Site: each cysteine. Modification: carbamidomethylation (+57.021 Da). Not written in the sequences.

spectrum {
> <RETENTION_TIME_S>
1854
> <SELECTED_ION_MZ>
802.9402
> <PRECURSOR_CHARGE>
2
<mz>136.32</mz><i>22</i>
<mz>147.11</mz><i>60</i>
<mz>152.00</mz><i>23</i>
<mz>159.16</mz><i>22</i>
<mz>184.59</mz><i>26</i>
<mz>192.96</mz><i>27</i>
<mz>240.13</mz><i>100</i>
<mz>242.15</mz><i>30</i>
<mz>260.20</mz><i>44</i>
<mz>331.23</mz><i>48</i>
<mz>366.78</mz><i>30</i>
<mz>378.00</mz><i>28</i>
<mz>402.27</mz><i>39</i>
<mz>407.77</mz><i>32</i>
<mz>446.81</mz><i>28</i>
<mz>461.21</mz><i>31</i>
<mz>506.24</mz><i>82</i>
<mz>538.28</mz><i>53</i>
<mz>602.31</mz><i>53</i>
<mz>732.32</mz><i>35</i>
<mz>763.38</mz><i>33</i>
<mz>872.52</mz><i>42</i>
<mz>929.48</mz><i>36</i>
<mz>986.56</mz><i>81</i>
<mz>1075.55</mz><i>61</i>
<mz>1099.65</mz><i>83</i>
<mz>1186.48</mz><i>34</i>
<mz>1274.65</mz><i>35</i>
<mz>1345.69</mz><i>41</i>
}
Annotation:
* 147.11 = y1
* 240.13 = b2
* 242.15 = LQ internal
* 260.20 = y2
* 331.23 = y3
* 402.27 = y4
* 506.24 = b4
* 538.28 = b9^2
* 602.31 = b10^2
* 872.52 = y8
* 929.48 = b8-H2O
* 986.56 = y9
* 1075.55 = b9
* 1099.65 = y10
* 1274.65 = b11
* 1345.69 = b12
Top candidate: [Delta:H(2)C(2)]-VNEHLNTLQQAAIK 0.80

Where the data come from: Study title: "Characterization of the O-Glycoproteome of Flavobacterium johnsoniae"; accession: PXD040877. The material is from Flavobacterium johnsoniae UW101. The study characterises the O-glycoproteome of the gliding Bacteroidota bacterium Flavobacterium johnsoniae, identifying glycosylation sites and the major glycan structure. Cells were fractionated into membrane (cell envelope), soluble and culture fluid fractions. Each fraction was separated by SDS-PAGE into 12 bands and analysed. Digestion of the proteins employed trypsin. Recorded on Orbitrap Fusion Lumos.